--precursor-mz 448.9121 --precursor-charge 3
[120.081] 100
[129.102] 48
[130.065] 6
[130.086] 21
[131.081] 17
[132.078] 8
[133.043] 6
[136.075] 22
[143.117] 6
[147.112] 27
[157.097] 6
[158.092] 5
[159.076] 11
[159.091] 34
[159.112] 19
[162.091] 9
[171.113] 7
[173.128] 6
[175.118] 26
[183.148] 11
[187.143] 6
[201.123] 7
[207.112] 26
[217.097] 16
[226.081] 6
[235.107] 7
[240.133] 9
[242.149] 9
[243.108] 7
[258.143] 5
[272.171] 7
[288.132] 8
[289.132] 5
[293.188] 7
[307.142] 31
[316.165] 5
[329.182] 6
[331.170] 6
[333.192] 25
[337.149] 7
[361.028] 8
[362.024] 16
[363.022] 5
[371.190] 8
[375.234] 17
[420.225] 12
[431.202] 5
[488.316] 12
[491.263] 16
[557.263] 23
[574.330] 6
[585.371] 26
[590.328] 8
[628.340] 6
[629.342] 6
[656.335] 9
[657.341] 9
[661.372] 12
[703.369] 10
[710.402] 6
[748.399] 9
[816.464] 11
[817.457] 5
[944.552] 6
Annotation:
m/z 147.112: y1
m/z 333.192: y2
m/z 574.330: y4
m/z 703.369: y5
m/z 816.464: y6
m/z 944.552: y7
m/z 159.076: b2
m/z 129.102: y1-H2O
m/z 130.086: y1-NH3
m/z 316.165: y2-NH3
m/z 628.340: y10-H2O++
m/z 131.081: a2
m/z 371.190: IEQ internal
m/z 159.091: immonium W
Candidates, best first:
- ASNQKIEQIWK (confidence 99%)
Mods: none; Calculated mass: 1343.7197 Da; Matched intensity: 28%; Bonds covered: 7 of 10; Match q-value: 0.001; Source protein: Synaptonemal complex protein 3 (Sycp3, P70281); Location: 120-130; Protein's organism: Mus musculus; Measured neutral mass: 1343.714 Da; Order not shown by the fragments: A1-S2, N3-Q4, Q8-I9

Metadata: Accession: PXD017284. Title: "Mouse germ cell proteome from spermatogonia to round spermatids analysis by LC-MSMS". Sample organism: Mus musculus. Experimental condition: material: male germ cells; fraction: fraction 4. Enzyme: trypsin. Tandem mass spectra were obtained on Q Exactive HF by means of HCD fragmentation.